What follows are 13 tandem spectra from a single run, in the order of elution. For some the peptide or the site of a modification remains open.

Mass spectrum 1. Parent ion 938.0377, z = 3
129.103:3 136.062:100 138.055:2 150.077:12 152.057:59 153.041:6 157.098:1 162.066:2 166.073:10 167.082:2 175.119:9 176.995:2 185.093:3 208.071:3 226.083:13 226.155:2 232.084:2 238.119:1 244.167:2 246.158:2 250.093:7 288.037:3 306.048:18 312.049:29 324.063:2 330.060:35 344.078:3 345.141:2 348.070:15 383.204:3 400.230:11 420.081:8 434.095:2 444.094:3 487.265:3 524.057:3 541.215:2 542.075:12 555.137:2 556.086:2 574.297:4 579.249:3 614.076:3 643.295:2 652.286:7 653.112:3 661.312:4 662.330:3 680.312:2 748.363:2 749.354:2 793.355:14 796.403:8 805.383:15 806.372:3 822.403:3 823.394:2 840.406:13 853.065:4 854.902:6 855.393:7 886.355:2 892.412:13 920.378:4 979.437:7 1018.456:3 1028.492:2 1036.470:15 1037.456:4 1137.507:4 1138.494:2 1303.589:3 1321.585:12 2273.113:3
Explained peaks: 805.383 is y(9) | 1036.470 is y(12) | 892.412 is y(10) | 1321.585 is y(15) | 400.230 is y(4) | 175.119 is y(1) | 979.437 is y(11) | 652.286 is y(15)-H2O^2 | 1137.507 is y(13) | 661.312 is y(15)^2 | 574.297 is y(6) | 487.265 is y(5) | 1303.589 is y(15)-H2O | 1018.456 is y(12)-H2O | 383.204 is y(4)-NH3 | 748.363 is y(8) | 246.158 is y(2)
Leading candidate: GGGGNS(+79.97)SSSGSGSGSGSGSPSTGSSGSSSSPGAR
Estimated probability: 20%
Alternatives: GGGGNSSSSGSGSGSGSGS(+79.97)PSTGSSGSSSSPGAR, 15%; GGGGNSS(+79.97)SSGSGSGSGSGSPSTGSSGSSSSPGAR, 15%; GGGGNSSS(+79.97)SGSGSGSGSGSPSTGSSGSSSSPGAR, 10%
The peaks do not settle the modification site.

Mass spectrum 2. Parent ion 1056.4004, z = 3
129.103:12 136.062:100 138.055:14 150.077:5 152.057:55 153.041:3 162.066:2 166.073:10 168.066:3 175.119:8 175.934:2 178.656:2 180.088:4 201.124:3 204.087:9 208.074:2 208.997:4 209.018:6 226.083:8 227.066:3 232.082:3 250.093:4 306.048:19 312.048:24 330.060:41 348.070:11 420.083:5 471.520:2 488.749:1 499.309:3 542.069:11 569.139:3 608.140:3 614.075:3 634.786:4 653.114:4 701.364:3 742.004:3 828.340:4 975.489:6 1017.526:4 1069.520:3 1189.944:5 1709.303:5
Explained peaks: 175.119 is y(1) | 1189.944 is y(23)-H3PO4^2 | 634.786 is y(11)^2 | 828.340 is y(15)-NH3^2 | 701.364 is y(6) | 499.309 is y(4) | 201.124 is b(2)
Leading candidate: VTNDSSSSSSSSSS(+79.97)DSDSDGEEHDSDRAPR
Estimated probability: 5%
Alternatives: VTNDSSSSS(+79.97)SSSSSDSDSDGEEHDSDRAPR, 5%; VTNDSSSSSSSSSSDS(+79.97)DSDGEEHDSDRAPR, 5%; VTNDSSSS(+79.97)SSSSSSDSDSDGEEHDSDRAPR, 5%
The peaks do not settle the modification site.

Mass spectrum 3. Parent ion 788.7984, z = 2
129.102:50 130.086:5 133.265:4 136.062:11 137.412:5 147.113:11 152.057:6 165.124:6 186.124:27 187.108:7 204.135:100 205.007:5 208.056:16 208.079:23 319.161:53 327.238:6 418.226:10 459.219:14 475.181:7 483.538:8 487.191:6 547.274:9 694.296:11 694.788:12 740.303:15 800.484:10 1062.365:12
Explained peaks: 204.135 is y(2) | 319.161 is y(3) | 129.102 is y(1)-H2O | 186.124 is b(2) | 459.219 is b(5) | 147.113 is y(1) | 418.226 is y(4) | 547.274 is y(5) | 187.108 is y(2)-NH3 | 130.086 is y(1)-NH3
Leading candidate: KGTGDC(+57.02)S(+79.97)DEEVDGK
Estimated probability: 98%
Formula: C57H94N17O31PS
Error: +4.0 ppm
Share of listed intensity explained: 64%
Backbone bonds with an ion: 7 of 13
Order taken from the database: K1-G2, T3-D5, C6-E9

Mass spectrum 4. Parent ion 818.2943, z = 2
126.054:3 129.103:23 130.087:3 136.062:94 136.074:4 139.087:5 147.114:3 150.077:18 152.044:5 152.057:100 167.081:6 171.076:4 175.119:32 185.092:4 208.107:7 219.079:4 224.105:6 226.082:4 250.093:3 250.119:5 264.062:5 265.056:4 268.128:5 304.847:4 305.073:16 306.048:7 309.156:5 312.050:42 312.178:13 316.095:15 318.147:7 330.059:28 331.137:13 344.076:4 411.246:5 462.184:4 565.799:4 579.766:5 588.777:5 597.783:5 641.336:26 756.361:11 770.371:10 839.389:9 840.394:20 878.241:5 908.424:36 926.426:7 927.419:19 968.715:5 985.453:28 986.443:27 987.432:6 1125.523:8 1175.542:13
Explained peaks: 175.119 is y(1) | 641.336 is y(5) | 316.095 is b(3)-H3PO4 | 312.178 is y(2) | 756.361 is y(6) | 926.426 is y(8)-H3PO4 | 411.246 is y(3) | 219.079 is a(2)
Leading candidate: DMS(+79.97)PTST(+79.97)DTEVHR
Estimated probability: 65%
Alternatives: DMS(+79.97)PTS(+79.97)TDTEVHR, 25%
The peaks do not settle the modification site.

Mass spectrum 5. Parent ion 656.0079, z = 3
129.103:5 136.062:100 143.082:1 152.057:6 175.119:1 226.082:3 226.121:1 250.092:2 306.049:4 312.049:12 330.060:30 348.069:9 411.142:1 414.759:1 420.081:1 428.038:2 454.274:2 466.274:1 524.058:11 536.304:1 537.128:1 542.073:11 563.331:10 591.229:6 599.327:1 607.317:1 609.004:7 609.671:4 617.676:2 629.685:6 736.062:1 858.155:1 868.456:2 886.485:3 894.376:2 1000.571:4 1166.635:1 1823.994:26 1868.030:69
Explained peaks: 563.331 is y(5) | 1000.571 is y(9) | 886.485 is y(8)-NH3 | 868.456 is b(9)-H3PO4 | 536.304 is y(10)^2 | 175.119 is y(1) | 466.274 is y(4) | 143.082 is b(2)
Leading candidate: AAS(+79.97)IQRTSAPPSRPPPPR
Estimated probability: 45%
Alternatives: AASIQRTS(+79.97)APPSRPPPPR, 30%; AASIQRT(+79.97)SAPPSRPPPPR, 15%
The peaks do not settle the modification site.

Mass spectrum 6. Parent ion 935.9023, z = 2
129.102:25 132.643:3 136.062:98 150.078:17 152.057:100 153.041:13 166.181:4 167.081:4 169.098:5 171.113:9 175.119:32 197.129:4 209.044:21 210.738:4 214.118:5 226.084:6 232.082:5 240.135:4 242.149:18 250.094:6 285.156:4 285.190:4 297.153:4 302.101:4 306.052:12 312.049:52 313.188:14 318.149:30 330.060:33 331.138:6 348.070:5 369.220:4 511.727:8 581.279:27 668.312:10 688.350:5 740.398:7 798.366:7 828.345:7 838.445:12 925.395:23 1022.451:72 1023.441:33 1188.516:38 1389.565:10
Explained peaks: 1022.451 is y(9) | 1188.516 is y(11)-H3PO4 | 175.119 is y(1) | 581.279 is y(5) | 925.395 is y(8) | 242.149 is b(3) | 313.188 is b(4) | 668.312 is y(6) | 171.113 is b(2) | 511.727 is y(9)^2 | 828.345 is y(7) | 214.118 is int. AAA | 285.156 is int. AAAA | 285.190 is a(4)
Leading candidate: VAAAAGSGPS(+79.97)PPC(+57.02)SPGHDR
Estimated probability: 99%
Formula: C73H116N25O29PS
Error: +3.8 ppm
Share of listed intensity explained: 33%
Backbone bonds with an ion: 9 of 18
Order taken from the database: V1-A2, A5-S10, P15-D18

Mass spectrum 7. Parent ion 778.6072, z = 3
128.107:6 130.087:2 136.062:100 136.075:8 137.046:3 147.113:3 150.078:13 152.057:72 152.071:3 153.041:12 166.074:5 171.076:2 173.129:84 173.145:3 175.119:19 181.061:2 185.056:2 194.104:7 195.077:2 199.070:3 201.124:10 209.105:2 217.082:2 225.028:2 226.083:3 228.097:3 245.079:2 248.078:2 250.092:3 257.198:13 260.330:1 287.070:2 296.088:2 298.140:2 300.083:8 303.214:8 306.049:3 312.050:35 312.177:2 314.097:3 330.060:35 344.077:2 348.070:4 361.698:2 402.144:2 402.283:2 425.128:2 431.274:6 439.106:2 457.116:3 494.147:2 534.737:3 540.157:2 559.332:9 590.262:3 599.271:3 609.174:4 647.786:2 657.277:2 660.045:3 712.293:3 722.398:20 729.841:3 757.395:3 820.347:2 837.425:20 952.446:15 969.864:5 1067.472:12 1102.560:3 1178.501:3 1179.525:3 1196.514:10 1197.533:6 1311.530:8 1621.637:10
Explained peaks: 173.129 is a(2) | 722.398 is y(5) | 837.425 is y(6) | 175.119 is y(1) | 952.446 is y(7) | 1067.472 is y(8) | 201.124 is b(2) | 1196.514 is y(9) | 559.332 is y(4) | 136.075 is immonium Y | 1311.530 is y(10) | 303.214 is y(2) | 431.274 is y(3) | 1178.501 is y(9)-H2O | 712.293 is y(11)-NH3^2 | 361.698 is y(5)^2 | 298.140 is b(3)-H2O
Leading candidate: SLDS(+79.97)DES(+79.97)EDEDDDYQQKR
Estimated probability: 65%
Alternatives: S(+79.97)LDS(+79.97)DESEDEDDDYQQKR, 20%; S(+79.97)LDSDES(+79.97)EDEDDDYQQKR, 15%
The peaks do not settle the modification site.

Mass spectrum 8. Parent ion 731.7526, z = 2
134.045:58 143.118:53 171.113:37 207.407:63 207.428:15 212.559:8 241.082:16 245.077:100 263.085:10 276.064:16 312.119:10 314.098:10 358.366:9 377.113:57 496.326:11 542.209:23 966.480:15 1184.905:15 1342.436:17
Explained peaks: 245.077 is y(2)-H2O | 134.045 is y(1) | 377.113 is int. TC(+57.02)D | 143.118 is a(2) | 171.113 is b(2) | 276.064 is int. C(+57.02)D | 263.085 is y(2)
Leading candidate: AVTC(+57.02)DIS(+79.97)EDEED
Estimated probability: 75%
Alternatives: AVT(+79.97)C(+57.02)DISEDEED, 15%
The peaks do not settle the modification site.

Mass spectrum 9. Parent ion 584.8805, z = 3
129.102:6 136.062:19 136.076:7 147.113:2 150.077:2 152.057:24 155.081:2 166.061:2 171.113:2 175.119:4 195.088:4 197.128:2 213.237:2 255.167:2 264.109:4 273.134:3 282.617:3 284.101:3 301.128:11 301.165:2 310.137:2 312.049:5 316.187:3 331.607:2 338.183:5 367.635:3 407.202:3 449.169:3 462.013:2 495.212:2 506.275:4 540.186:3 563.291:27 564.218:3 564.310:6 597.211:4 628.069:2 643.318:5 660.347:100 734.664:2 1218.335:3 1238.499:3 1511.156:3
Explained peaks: 660.347 is y(6)-H3PO4 | 563.291 is y(5)-H3PO4 | 301.128 is b(2) | 136.076 is immonium Y | 338.183 is y(2) | 195.088 is int. HG | 506.275 is y(4)-H3PO4 | 175.119 is y(1) | 407.202 is y(3)-H3PO4 | 273.134 is a(2) | 449.169 is b(8)-H3PO4^2 | 282.617 is b(5)-H3PO4^2 | 155.081 is int. PG | 331.607 is b(5)^2 | 495.212 is b(4)
Leading candidate: YHGHS(+79.97)MSDPGVS(+79.97)YR
Estimated probability: 90%
Alternatives: YHGHSMS(+79.97)DPGVS(+79.97)YR, 5%
The peaks do not settle the modification site.
Formula: C68H99N21O28P2S
Error: +1.8 ppm
Share of listed intensity explained: 59%
Backbone bonds with an ion: 5 of 13
Order taken from the database: Y1-H2, G3-H4, M6-S12

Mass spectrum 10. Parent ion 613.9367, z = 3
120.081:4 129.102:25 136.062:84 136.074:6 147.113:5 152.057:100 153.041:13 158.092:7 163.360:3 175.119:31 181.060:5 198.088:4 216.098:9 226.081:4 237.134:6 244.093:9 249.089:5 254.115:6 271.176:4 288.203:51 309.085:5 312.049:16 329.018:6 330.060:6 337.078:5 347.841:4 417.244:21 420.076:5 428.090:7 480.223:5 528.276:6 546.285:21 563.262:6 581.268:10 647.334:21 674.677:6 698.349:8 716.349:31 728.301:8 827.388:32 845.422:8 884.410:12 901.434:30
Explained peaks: 288.203 is y(2) | 175.119 is y(1) | 716.349 is y(6)-H3PO4 | 901.434 is y(8)-H3PO4 | 546.285 is y(4) | 417.244 is y(3) | 647.334 is y(5) | 581.268 is b(5) | 244.093 is b(2) | 216.098 is a(2) | 728.301 is b(6) | 158.092 is y(1)-NH3 | 563.262 is b(5)-H2O | 528.276 is y(4)-H2O | 237.134 is int. VH | 249.089 is int. TM(+15.99) | 480.223 is b(4) | 226.081 is b(2)-H2O | 271.176 is y(2)-NH3
Leading candidate: NEVHTM(+15.99)LGQS(+79.97)TEEIR
Estimated probability: 98%
Formula: C71H119N22O31PS
Error: +0.7 ppm
Share of listed intensity explained: 43%
Backbone bonds with an ion: 9 of 14
Order taken from the database: N1-E2, V3-H4, L7-S10

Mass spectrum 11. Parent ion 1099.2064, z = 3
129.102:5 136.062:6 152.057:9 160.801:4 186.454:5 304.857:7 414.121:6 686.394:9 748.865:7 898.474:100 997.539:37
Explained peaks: 898.474 is y(9) | 997.539 is y(10) | 686.394 is y(7)
Leading candidate: QQSTGSDRLSQT(+79.97)PESLDFLKVPDQGVAGVR
Estimated probability: 20%
Alternatives: QQS(+79.97)TGSDRLSQTPESLDFLKVPDQGVAGVR, 10%; QQSTGS(+79.97)DRLSQTPESLDFLKVPDQGVAGVR, 10%; QQSTGSDRLS(+79.97)QTPESLDFLKVPDQGVAGVR, 10%
The peaks do not settle the modification site.

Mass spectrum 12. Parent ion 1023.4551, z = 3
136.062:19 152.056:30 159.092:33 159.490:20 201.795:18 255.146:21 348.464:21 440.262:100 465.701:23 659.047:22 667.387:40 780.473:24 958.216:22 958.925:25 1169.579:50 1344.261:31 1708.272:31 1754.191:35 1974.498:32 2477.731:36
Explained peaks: 440.262 is y(4) | 1169.579 is y(10) | 667.387 is y(6) | 159.092 is immonium W | 780.473 is y(7) | 255.146 is y(2)-NH3
Leading candidate: VS(+79.97)KEEETDENETEWLMEEIQVPAPR
Estimated probability: 25%
Alternatives: VSKEEETDENET(+79.97)EWLMEEIQVPAPR, 15%; VSKEEET(+79.97)DENETEWLMEEIQVPAPR, 15%
The peaks do not settle the modification site.

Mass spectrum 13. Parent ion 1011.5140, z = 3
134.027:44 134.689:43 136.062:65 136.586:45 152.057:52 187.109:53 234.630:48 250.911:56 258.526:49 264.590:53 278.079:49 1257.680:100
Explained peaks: 1257.680 is y(11) | 187.109 is b(2)
Leading candidate: SVSVDLNVDPS(+79.97)LQIDIPDALSERDKVK
Estimated probability: 25%
Alternatives: SVS(+79.97)VDLNVDPSLQIDIPDALSERDKVK, 25%; S(+79.97)VSVDLNVDPSLQIDIPDALSERDKVK, 5%
The peaks do not settle the modification site.

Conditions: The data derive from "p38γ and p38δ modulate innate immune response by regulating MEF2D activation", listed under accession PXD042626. In terms of species, the sample is from Mus musculus. The study asks which substrates the alternative p38 kinases p38γ and p38δ phosphorylate in LPS-stimulated macrophages, using mice expressing kinase-inactive p38γ and lacking p38δ (KIKO), double knockout mice and wild type. Peritoneal macrophages, unstimulated or LPS-stimulated, were compared by phosphoproteomics in triplicate. Peritoneal macrophage lysate (0.5 mg) reduced with TCEP, alkylated with chloroacetamide, trypsin digested; TiO2 phosphopeptide enrichment, HLB desalting; nano reversed-phase LC 240-min gradient, Q Exactive, top-12 data-dependent HCD; PEAKS search. The proteins underwent trypsin digestion. The data come from Q Exactive HF.